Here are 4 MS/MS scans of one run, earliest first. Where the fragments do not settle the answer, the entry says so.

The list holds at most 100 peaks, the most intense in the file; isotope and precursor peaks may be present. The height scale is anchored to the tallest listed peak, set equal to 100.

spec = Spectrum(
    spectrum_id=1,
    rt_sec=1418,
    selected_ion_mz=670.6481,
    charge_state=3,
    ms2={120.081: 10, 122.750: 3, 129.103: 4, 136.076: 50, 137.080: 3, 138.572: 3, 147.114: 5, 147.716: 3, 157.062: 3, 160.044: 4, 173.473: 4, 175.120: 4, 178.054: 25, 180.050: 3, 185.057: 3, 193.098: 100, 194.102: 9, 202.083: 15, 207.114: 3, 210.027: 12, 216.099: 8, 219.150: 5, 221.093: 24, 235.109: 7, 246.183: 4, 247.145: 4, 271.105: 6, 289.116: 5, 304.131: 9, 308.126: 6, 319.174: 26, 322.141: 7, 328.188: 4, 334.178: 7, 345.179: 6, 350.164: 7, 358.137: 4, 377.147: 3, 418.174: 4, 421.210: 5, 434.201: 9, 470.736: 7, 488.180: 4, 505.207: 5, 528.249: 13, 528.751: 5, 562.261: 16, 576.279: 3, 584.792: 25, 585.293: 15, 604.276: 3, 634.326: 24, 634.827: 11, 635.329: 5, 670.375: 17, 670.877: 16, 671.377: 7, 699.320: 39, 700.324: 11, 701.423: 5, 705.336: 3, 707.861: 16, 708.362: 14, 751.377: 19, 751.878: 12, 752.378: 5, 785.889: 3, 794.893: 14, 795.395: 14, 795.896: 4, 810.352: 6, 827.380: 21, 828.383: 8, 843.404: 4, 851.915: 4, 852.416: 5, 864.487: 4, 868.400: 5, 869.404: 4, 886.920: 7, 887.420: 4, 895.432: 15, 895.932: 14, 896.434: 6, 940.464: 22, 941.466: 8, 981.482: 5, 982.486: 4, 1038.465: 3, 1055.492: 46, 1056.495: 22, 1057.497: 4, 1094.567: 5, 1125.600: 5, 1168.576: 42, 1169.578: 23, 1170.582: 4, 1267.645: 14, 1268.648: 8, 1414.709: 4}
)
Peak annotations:
  120.081 imm. F
  136.076 imm. Y
  137.080 imm. Y isotope
  175.120 y1+
  193.098 a2+
  194.102 a2+ isotope
  202.083 int SN
  207.114 int SF-CO
  219.150 int FV-CO
  221.093 b2+
  235.109 int SF
  247.145 int FV
  271.105 int SNS-H2O
  289.116 int SNS
  304.131 int SSF-H2O
  308.126 b3+
  319.174 y3+
  322.141 int SSF
  328.188 int VID
  334.178 int SFV
  350.164 y6++
  421.210 int SSFV
  434.201 y4+
  470.736 y8++
  528.249 y9++
  528.751 y9++ isotope
  562.261 y5+
  576.279 y10-NH3++
  584.792 y10++
  585.293 y10++ isotope
  634.326 y11++
  634.827 y11++ isotope
  635.329 y11++ 2nd isotope
  699.320 y6+
  700.324 y6+ isotope
  707.861 y12++
  708.362 y12++ isotope
  751.377 y13++
  751.878 y13++ isotope
  752.378 y13++ 2nd isotope
  785.889 y14-H2O++
  794.893 y14++
  795.395 y14++ isotope
  795.896 y14++ 2nd isotope
  810.352 y7-NH3+
  827.380 y7+
  828.383 y7+ isotope
  843.404 y15-NH3++
  851.915 y15++
  852.416 y15++ isotope
  886.920 y16-NH3++
  887.420 y16-NH3++ isotope
  895.432 y16++
  895.932 y16++ isotope
  896.434 y16++ 2nd isotope
  940.464 y8+
  941.466 y8+ isotope
  1038.465 y9-NH3+
  1055.492 y9+
  1056.495 y9+ isotope
  1057.497 y9+ 2nd isotope
  1168.576 y10+
  1169.578 y10+ isotope
  1170.582 y10+ 2nd isotope
  1267.645 y11+
  1268.648 y11+ isotope
  1414.709 y12+
Matches:
#1 GYSNSSFVIDLQHQDGSR, very high
Backbone bonds with an ion: 15 of 17 | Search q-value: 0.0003

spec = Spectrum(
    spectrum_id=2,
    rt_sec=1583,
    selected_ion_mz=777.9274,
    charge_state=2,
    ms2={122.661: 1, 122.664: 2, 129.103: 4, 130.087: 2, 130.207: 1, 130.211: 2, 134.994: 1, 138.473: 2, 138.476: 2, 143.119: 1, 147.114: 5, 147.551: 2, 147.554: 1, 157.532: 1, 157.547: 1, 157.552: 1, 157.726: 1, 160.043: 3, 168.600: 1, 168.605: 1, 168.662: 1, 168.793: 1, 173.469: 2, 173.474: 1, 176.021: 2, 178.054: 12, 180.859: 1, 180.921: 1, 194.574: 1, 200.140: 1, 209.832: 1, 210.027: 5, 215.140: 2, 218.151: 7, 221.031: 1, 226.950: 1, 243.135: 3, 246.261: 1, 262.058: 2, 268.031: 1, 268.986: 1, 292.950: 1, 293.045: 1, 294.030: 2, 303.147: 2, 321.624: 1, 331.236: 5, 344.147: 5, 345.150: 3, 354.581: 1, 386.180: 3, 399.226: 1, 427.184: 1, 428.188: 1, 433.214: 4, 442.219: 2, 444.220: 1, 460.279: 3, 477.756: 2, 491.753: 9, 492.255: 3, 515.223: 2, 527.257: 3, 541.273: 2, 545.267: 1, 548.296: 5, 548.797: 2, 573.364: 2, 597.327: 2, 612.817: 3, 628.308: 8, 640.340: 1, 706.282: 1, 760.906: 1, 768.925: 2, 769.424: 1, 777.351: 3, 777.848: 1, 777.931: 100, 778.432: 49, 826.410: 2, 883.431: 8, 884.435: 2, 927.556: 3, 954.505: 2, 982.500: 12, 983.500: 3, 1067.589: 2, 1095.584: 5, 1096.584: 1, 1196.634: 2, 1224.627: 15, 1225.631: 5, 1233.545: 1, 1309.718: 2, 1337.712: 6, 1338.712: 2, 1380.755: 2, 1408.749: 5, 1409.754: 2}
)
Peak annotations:
  129.103 y1-H2O+
  130.087 y1-NH3+
  147.114 y1+
  200.140 y2-H2O+
  215.140 int EL-CO
  218.151 y2+
  243.135 int EL
  331.236 y3+
  386.180 b3+
  399.226 int GVLE
  433.214 b8-H2O++
  442.219 b8++
  460.279 y4+
  491.753 b9++
  492.255 b9++ isotope
  515.223 b4+
  548.296 b10++
  548.797 b10++ isotope
  573.364 y5+
  597.327 int PTGVLE
  612.817 b11++
  628.308 b5+
  768.925 parent-H2O++
  769.424 parent-H2O++ isotope
  777.931 parent++
  778.432 parent++ isotope
  826.410 b7+
  883.431 b8+
  884.435 b8+ isotope
  927.556 y9+
  954.505 a9+
  982.500 b9+
  983.500 b9+ isotope
  1067.589 a10+
  1095.584 b10+
  1096.584 b10+ isotope
  1196.634 a11+
  1224.627 b11+
  1225.631 b11+ isotope
  1309.718 a12+
  1337.712 b12+
  1338.712 b12+ isotope
  1380.755 y13-H2O+
  1408.749 b13+
  1409.754 b13+ isotope
Matches:
#1 RGD[Carbamidomethyl]ELPTGVLELAK, very low
#2 [Carbamidomethyl]-RGDELPTGVLELAK, very low

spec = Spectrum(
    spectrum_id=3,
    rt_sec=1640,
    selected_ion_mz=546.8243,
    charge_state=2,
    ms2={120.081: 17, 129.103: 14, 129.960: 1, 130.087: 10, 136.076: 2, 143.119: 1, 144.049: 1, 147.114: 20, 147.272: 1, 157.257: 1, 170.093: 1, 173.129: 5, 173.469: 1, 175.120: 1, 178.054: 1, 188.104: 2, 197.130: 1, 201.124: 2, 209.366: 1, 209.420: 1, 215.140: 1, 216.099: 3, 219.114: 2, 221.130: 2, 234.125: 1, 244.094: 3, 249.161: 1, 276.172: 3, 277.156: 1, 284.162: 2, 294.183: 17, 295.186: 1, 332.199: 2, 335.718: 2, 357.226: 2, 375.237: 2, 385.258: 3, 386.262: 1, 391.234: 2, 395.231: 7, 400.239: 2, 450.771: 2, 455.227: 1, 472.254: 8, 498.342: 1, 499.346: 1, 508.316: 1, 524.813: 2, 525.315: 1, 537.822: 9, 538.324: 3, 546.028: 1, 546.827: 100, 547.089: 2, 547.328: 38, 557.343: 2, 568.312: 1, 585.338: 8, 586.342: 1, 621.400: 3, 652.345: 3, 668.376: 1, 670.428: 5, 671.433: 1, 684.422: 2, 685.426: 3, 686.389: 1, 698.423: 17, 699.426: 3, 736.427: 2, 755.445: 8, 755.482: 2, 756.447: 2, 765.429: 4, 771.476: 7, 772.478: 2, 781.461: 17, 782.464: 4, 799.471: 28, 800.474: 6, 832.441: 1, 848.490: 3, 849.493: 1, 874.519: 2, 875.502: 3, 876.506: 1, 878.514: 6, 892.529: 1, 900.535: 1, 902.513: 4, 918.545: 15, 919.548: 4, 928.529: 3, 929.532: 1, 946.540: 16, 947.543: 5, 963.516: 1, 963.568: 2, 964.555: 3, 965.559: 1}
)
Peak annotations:
  120.081 imm. F
  129.103 y1-H2O+
  130.087 y1-NH3+
  147.114 y1+
  173.129 a2+
  197.130 int LT-H2O
  201.124 b2+
  215.140 int LT
  276.172 y2-H2O+
  277.156 y2-NH3+
  294.183 y2+
  295.186 y2+ isotope
  357.226 b3+
  391.234 b7-H2O++
  395.231 y3+
  400.239 b7++
  455.227 b4-NH3+
  472.254 b4+
  508.316 y4+
  537.822 parent-H2O++
  538.324 parent-H2O++ isotope
  546.827 parent++
  547.328 parent++ isotope
  557.343 a5+
  568.312 b5-NH3+
  585.338 b5+
  586.342 b5+ isotope
  621.400 y5+
  670.428 a6+
  671.433 a6+ isotope
  698.423 b6+
  699.426 b6+ isotope
  736.427 y6+
  771.476 a7+
  772.478 a7+ isotope
  781.461 b7-H2O+
  782.464 b7-H2O+ isotope
  799.471 b7+
  800.474 b7+ isotope
  874.519 y7-H2O+
  875.502 y7-NH3+
  876.506 y7-NH3+ isotope
  892.529 y7+
  918.545 a8+
  919.548 a8+ isotope
  928.529 b8-H2O+
  929.532 b8-H2O+ isotope
  946.540 b8+
  947.543 b8+ isotope
Matches:
#1 SIRDILTFK, very high
Backbone bonds with an ion: 7 of 8 | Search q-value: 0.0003

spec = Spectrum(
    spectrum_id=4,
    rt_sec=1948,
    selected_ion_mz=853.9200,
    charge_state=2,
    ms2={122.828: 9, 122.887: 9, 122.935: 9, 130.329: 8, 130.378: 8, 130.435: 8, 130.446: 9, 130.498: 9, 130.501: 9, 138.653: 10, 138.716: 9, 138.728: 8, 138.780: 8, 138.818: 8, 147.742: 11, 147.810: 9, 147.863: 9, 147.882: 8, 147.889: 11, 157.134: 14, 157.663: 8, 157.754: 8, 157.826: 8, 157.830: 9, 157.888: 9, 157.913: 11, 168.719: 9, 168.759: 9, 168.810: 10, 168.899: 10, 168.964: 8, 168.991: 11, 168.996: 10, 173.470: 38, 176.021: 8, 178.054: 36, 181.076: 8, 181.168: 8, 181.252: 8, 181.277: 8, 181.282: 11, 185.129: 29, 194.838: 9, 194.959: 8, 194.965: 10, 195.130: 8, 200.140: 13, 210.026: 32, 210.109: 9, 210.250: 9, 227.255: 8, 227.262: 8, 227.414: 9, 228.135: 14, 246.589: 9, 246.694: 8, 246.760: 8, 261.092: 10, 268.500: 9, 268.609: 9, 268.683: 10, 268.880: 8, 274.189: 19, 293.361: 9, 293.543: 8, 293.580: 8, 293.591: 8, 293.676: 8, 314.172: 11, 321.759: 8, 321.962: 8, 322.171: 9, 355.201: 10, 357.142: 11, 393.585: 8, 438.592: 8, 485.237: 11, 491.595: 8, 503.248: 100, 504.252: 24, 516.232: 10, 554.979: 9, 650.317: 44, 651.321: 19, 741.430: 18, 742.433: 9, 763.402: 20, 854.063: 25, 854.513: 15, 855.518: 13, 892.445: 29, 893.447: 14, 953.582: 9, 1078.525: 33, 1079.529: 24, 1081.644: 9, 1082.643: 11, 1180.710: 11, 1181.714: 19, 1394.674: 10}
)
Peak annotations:
  157.134 a2+
  185.129 b2+
  314.172 b3+
  357.142 int PGSD
  485.237 y5-H2O+
  503.248 y5+
  504.252 y5+ isotope
  516.232 b5+
  650.317 y6+
  651.321 y6+ isotope
  763.402 y7+
  892.445 y8+
  893.447 y8+ isotope
  1078.525 y9+
  1079.529 y9+ isotope
Matches:
#1 LAESDLWEIFPGSDK, very high
Backbone bonds with an ion: 8 of 14 | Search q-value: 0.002

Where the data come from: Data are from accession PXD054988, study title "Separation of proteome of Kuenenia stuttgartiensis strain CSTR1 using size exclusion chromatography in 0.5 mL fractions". The sample under study is from Candidatus Kuenenia stuttgartensis. Sample conditions: run type: fraction series; strain: CSTR1; material: cell extract; extract: size exclusion fraction F4 (0.5 mL); fraction: F4. The peptides come from proteins digested with trypsin. The measurements used Orbitrap Fusion as the mass spectrometer and HCD for fragmentation.